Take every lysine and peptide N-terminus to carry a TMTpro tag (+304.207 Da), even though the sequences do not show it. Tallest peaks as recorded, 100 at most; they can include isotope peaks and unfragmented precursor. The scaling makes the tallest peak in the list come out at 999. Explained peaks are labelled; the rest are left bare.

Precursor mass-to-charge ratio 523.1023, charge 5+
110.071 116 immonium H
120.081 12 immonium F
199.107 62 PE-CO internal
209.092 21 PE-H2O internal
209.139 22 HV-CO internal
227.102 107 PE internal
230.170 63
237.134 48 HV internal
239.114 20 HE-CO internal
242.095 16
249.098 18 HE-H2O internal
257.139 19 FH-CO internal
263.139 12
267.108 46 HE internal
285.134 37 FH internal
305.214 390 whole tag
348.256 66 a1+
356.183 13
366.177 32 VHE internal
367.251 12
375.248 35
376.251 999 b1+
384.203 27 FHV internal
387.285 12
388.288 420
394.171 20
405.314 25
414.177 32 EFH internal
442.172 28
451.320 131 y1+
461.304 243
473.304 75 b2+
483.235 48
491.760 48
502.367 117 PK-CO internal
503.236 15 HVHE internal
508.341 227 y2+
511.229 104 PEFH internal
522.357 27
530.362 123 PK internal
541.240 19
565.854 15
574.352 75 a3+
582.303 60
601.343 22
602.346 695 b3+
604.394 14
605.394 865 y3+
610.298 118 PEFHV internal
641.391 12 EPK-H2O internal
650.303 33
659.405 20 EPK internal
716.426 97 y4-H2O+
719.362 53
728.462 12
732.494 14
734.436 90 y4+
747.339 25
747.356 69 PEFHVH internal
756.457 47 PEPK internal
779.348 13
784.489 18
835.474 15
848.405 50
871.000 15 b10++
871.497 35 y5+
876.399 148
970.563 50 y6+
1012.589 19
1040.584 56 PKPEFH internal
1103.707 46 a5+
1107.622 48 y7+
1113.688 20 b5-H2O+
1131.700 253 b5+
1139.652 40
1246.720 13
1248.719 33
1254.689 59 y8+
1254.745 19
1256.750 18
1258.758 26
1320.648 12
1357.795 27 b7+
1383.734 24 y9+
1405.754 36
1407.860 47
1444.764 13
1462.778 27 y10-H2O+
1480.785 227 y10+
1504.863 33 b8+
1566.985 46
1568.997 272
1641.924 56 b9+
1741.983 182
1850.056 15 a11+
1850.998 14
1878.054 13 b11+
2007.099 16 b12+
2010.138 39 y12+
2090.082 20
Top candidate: APEPKPEFHVHEPGK - very high, 99%
Calculated monoisotopic mass: 2610.4740 Da; Mass error: +0.4 ppm; Source protein: Titin (Ttn, A2ASS6); Residues: 1948-1962; Species: Mus musculus; Precursor neutral mass: 2610.475 Da; Residues whose order the peaks leave open: P4-K5

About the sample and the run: The sample was taken from Mus musculus. Sample conditions: strain: C57BL/6J; genotype: wild type; mixed in run: ages 6, 15, 24 and 30 months. Proteins were subjected to digestion with trypsin. What were the spectra measured on? Orbitrap Fusion Lumos.